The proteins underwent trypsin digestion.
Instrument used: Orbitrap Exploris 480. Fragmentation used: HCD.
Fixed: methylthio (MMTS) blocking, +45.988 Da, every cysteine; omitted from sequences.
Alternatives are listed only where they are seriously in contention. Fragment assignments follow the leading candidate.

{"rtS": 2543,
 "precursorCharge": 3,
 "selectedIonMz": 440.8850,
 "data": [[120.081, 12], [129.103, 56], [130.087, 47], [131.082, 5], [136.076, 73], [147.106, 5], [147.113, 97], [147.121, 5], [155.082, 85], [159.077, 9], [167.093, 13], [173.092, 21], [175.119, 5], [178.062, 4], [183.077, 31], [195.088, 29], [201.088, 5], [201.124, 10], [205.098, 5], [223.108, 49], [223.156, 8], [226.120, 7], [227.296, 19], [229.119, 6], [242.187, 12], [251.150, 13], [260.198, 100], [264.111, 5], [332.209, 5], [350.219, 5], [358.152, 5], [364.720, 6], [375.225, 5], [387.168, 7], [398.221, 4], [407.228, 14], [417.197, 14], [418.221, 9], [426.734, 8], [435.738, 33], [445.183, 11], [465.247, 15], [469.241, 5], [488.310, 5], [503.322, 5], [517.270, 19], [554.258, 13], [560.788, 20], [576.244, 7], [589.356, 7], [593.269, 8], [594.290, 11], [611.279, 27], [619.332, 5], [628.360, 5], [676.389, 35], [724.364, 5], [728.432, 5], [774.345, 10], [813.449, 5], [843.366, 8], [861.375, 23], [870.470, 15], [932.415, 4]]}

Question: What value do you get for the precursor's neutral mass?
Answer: Evaluating 3 × (m/z − 1.00728) gives 1319.633 Da.

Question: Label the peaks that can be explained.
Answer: {"147.113": "y1 +K", "260.198": "y2 +I", "375.225": "y3 +D", "488.310": "y4 +L", "589.356": "y5 +T", "676.389": "y6 +S", "813.449": "y7 +H", "407.228": "y7²⁺", "870.470": "y8 +G", "435.738": "y8²⁺", "517.270": "y9²⁺ +Y", "560.788": "y10²⁺ +S", "201.088": "b2 +EA", "129.103": "y1-H2O", "130.087": "y1-NH3", "242.187": "y2-H2O", "398.221": "y7-H2O²⁺", "426.734": "y8-H2O²⁺", "183.077": "b2-H2O", "173.092": "a2", "131.082": "AS-CO internal", "159.077": "AS internal", "167.093": "GH-CO internal", "195.088": "GH internal", "201.124": "LD-CO internal", "229.119": "LD internal", "358.152": "YGH internal", "417.197": "STLD internal", "445.183": "SYGH internal", "136.076": "Y immonium"}

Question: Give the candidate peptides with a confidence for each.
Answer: EASYGHSTLDIK - 99%

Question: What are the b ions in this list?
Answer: b2.

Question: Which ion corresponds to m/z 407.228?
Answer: The peak at m/z 407.228 is assigned to y7²⁺, which represents the last 7 residues (HSTLDIK), charge 2+.